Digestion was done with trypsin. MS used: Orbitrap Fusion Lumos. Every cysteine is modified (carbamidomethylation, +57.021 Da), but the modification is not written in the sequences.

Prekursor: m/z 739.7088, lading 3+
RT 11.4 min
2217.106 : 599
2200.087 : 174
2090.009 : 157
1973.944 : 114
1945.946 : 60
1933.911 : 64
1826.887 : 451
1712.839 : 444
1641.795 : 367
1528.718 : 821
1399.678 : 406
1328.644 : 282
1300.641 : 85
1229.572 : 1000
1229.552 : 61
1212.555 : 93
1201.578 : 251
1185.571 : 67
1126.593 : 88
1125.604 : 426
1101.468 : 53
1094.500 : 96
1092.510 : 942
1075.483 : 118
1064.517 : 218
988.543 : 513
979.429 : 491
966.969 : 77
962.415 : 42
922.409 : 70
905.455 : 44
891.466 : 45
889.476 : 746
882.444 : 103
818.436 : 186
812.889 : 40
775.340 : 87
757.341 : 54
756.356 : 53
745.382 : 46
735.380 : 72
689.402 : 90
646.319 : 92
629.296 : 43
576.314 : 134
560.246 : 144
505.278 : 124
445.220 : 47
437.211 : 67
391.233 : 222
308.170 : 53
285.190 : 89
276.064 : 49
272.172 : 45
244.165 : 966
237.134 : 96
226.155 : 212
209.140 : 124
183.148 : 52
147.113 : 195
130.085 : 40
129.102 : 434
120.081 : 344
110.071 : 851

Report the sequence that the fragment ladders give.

The precursor m/z of 739.7088 at charge 3+ translates to a neutral mass of 2216.105 Da.

Start at 19.018 (water plus a proton) and follow the y series from the C-terminus:
y1 147.113: +128.095 = K
y2 244.165: +97.052 = P
y3 391.233: +147.068 = F
y4 505.278: +114.045 = N
y5 576.314: +71.036 = A
y6 689.402: +113.088 = L/I
y7 818.436: +129.034 = E
y8 889.476: +71.040 = A
y9 988.543: +99.067 = V
y10 1125.604: +137.061 = H
End of the y ladder to MH+: 1091.51 = a stretch of undetermined residues

b ions: N-terminus first, starting mass one proton (1.007):
b ion 285.190: +284.183 = a gap that could be K + R
b ion 445.220: +160.030 = C(+57.02)
b ion 560.246: +115.026 = D
b ion 775.340: +215.094 = a gap that could be N + T, or Q + S
b ion 922.409: +147.069 = F
b ion 979.429: +57.020 = G
b ion 1092.510: +113.081 = L/I
b ion 1229.572: +137.062 = H
b ion 1328.644: +99.072 = V
b ion 1399.678: +71.034 = A
b ion 1528.718: +129.040 = E
b ion 1641.795: +113.077 = L/I
b ion 1712.839: +71.044 = A
b ion 1826.887: +114.048 = N
b ion 1973.944: +147.057 = F
Gap between the last b ion and the whole peptide (MH+, less water): 225.16 = a gap that could be K + P

Reading, N- to C-terminus: {284.183}CD{215.094}FGLHVAELANFPK (unresolved stretches are given as masses). L is written for L/I.

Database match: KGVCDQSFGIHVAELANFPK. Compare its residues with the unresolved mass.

KGV accounts for the 284.183 gap (calc. 284.185).
QS accounts for the 215.094 gap (calc. 215.091).
Calculated mass 2216.105 Da; observed 2216.105 Da.

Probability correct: 0.99
Annotation: 110.071 -> immonium H, 120.081 -> immonium F, 129.102 -> y1-H2O+, 130.085 -> y1-NH3+, 147.113 -> y1+, 209.140 -> int HV-CO, 226.155 -> y2-H2O+, 237.134 -> int HV, 244.165 -> y2+, 276.064 -> int CD, 285.190 -> b3+, 308.170 -> int GIH, 391.233 -> y3+, 437.211 -> int HVAE, 445.220 -> b4+, 505.278 -> y4+, 560.246 -> b5+, 576.314 -> y5+, 689.402 -> y6+, 756.356 -> b14-NH3++, 775.340 -> b7+, 812.889 -> b15-NH3++, 818.436 -> y7+, 889.476 -> y8+, 922.409 -> b8+, 966.969 -> y17++, 979.429 -> b9+, 988.543 -> y9+, 1064.517 -> a10+, 1075.483 -> b10-NH3+, 1092.510 -> b10+, 1125.604 -> y10+, 1201.578 -> a11+, 1212.555 -> b11-NH3+, 1229.572 -> b11+, 1300.641 -> a12+, 1328.644 -> b12+, 1399.678 -> b13+, 1528.718 -> b14+, 1641.795 -> b15+, 1712.839 -> b16+, 1826.887 -> b17+, 1945.946 -> a18+, 1973.944 -> b18+, 2217.106 -> p+